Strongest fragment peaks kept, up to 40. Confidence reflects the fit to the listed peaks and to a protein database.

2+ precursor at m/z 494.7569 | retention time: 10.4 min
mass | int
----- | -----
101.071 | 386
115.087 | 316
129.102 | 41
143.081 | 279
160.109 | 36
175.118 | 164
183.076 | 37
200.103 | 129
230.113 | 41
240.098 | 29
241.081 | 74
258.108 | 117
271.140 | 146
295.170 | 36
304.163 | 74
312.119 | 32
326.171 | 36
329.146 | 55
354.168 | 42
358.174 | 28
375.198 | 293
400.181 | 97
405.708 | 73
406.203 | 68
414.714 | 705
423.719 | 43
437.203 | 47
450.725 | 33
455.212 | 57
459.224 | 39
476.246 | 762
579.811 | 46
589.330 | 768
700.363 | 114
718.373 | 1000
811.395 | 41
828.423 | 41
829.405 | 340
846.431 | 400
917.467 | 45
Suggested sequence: AAQELTAER - 0.99
Modified residues: none | Elemental formula: C40H69N13O16 | Calculated mass: 987.4985 Da | Error: +0.7 ppm | Cleavages seen: 8 of 8 | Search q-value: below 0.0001 | Species: Akkermansia muciniphila | Neutral mass: 987.499 Da
Peak identities:
ion	m/z
y6	718.373
y5	589.330
y4	476.246
y7-18(2+)	414.714
y7	846.431
immonium Q	101.071
y7-17	829.405
a2	115.087
y3	375.198
b2	143.081
y1	175.118
b3	271.140
internal AQ	200.103
internal QE	258.108
y6-18	700.363
b4	400.181
y2	304.163
internal AQE	329.146
y8	917.467
y7(2+)	423.719
y7-18	828.423
y4-17(2+)	230.113
y4-17	459.224
y5(2+)	295.170
y8-17(2+)	450.725
internal QE-18	240.098
y3-17	358.174

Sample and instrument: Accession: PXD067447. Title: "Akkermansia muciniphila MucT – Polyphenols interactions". Species: Akkermansia muciniphila ATCC BAA-835. Conditions of this sample: strain: MucT (ATCC BAA-835); material: cells; medium: basal medium; treatment: vehicle control; time: 21 h. Proteolysis: trypsin. Data were collected with HCD fragmentation on Orbitrap Exploris 480.